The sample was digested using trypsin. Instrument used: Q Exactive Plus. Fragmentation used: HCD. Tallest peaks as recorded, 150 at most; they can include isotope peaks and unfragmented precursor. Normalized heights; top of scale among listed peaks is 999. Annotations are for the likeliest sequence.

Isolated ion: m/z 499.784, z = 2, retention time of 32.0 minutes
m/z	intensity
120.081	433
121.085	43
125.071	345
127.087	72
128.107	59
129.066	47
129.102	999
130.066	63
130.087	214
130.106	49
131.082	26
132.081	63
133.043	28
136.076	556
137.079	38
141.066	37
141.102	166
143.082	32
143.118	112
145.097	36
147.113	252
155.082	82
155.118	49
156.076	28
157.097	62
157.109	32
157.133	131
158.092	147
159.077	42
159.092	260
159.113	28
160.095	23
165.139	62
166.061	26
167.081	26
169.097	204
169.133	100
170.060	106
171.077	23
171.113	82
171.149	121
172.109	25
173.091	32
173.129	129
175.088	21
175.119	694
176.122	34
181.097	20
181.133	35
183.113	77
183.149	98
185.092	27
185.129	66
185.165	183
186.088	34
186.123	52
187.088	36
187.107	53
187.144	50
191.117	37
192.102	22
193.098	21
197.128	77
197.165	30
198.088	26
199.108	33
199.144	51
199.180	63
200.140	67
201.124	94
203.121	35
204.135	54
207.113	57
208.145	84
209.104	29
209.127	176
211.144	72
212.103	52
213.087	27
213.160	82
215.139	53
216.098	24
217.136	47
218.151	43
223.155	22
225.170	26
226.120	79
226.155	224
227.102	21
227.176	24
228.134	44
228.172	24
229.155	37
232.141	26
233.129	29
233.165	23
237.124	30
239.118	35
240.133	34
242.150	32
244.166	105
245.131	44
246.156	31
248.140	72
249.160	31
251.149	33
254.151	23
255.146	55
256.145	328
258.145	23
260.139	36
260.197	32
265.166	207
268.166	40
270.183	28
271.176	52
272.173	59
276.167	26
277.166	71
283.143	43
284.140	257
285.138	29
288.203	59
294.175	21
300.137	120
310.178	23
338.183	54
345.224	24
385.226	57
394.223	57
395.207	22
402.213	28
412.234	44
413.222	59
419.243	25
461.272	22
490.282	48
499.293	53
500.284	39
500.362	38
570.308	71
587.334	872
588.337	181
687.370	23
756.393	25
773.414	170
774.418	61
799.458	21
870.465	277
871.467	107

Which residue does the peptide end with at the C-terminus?
It is arginine (R).

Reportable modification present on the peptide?
Nope.

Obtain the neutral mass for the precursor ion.
Result 997.553 Da; calc: (m/z − 1.00728) × 2.

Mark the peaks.
157.109,y1-H2O
158.092,y1-NH3
159.092,Imm-W
160.095,Imm-W isotope
175.119,y1
176.122,y1 isotope
208.145,b2-H2O
209.127,b2-NH3
226.155,b2
255.146,b4++
271.176,y2-NH3
288.203,y2
300.137,internal PAM
394.223,b3-H2O
395.207,b3-NH3
402.213,y3-NH3
412.234,b3
413.222,internal PAMI
419.243,y3
490.282,y4
570.308,y5-NH3
587.334,y5
588.337,y5 isotope
756.393,y6-NH3
773.414,y6
774.418,y6 isotope
870.465,y7
871.467,y7 isotope

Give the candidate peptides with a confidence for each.
* KPWPAMIR, probability 0.98

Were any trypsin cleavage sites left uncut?
None present.

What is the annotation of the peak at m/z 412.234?
m/z 412.234 = b3; the first 3 residues (KPW), charge 1+.

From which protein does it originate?
acetate--CoA ligase (acsA_3, A0A080LW79, Candidatus Accumulibacter), residues 179 to 186.